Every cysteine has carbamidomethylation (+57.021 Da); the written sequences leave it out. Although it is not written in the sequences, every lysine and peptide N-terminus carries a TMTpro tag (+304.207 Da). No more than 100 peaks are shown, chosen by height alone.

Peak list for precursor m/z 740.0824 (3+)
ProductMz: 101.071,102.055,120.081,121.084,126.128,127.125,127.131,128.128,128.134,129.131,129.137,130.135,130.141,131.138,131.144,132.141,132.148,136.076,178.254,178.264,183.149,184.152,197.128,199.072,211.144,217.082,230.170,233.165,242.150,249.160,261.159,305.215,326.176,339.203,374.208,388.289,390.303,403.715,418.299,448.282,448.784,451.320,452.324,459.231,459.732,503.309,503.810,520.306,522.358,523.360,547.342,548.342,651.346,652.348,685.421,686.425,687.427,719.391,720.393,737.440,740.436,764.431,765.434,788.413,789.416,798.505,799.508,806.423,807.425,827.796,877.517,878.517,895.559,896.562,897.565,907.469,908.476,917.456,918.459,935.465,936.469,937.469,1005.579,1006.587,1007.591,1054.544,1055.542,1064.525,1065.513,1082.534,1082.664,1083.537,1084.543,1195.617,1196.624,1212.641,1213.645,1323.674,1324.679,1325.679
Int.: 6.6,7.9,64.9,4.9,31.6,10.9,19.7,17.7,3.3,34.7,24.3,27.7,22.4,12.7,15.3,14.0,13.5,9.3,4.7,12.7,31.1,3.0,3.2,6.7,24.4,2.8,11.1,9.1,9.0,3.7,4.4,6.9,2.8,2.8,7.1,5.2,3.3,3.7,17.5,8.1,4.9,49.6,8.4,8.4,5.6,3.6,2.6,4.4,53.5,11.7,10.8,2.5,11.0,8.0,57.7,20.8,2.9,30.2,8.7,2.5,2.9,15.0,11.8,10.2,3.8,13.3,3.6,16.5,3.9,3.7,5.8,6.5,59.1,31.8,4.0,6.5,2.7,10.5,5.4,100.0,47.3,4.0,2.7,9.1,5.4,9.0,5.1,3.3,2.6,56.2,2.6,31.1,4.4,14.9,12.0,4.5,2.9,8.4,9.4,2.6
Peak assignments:
y1: 451.320
y2: 522.358
y3: 685.421
y4: 798.505
y5: 895.559
y5++: 448.282
b1: 418.299
b2: 547.342
b4: 719.391
b5: 806.423
b6: 935.465
b7: 1082.534
b8: 1195.617
b9: 1323.674
y6-NH3: 1006.587
b5-H2O: 788.413
b6-H2O: 917.456
b7-H2O: 1064.525
a1: 390.303
a6: 907.469
a7: 1054.544
internal PL-CO: 183.149
internal SE-H2O: 199.072
internal PL: 211.144
internal SE: 217.082
internal FL-CO: 233.165
internal LQ: 242.150
internal FL: 261.159
internal LQP: 339.203
internal PLY: 374.208
imm(Q): 101.071
imm(E): 102.055
imm(F): 120.081
imm(Y): 136.076
whole tag: 305.215
reporter ion: 126.128
reporter ion: 127.125
reporter ion: 127.131
reporter ion: 128.128
reporter ion: 128.134
reporter ion: 129.131
reporter ion: 129.137
reporter ion: 130.135
reporter ion: 130.141
reporter ion: 131.138
reporter ion: 131.144
reporter ion: 132.141
reporter ion: 132.148
imm(F) iso1: 121.084
internal PL-CO iso1: 184.152
y5++ iso1: 448.784
y1 iso1: 452.324
y2 iso1: 523.360
b2 iso1: 548.342
y3 iso1: 686.425
y3 iso2: 687.427
b4 iso1: 720.393
b5-H2O iso1: 789.416
y4 iso1: 799.508
b5 iso1: 807.425
y5 iso1: 896.562
y5 iso2: 897.565
a6 iso1: 908.476
b6-H2O iso1: 918.459
b6 iso1: 936.469
b6 iso2: 937.469
y6-NH3 iso1: 1007.591
a7 iso1: 1055.542
b7 iso1: 1083.537
b7 iso2: 1084.543
b8 iso1: 1196.624
b9 iso1: 1324.679
b9 iso2: 1325.679
Sequence: LEGDSEFLQPLYAK - 0.99
Theoretical neutral mass: 2217.2178 Da | Source protein: Delta-sarcoglycan (Sgcd, P82347) | Residues: 78-91 | Observed mass: 2217.225 Da | Residues whose order the peaks leave open: G3-D4

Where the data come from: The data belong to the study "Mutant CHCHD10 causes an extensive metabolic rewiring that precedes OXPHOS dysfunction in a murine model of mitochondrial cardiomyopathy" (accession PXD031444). The origin of the sample is Mus musculus. Sample details: material: heart. Digestion: trypsin. The fragmentation method was HCD, and the measurements were made on Orbitrap Fusion Lumos.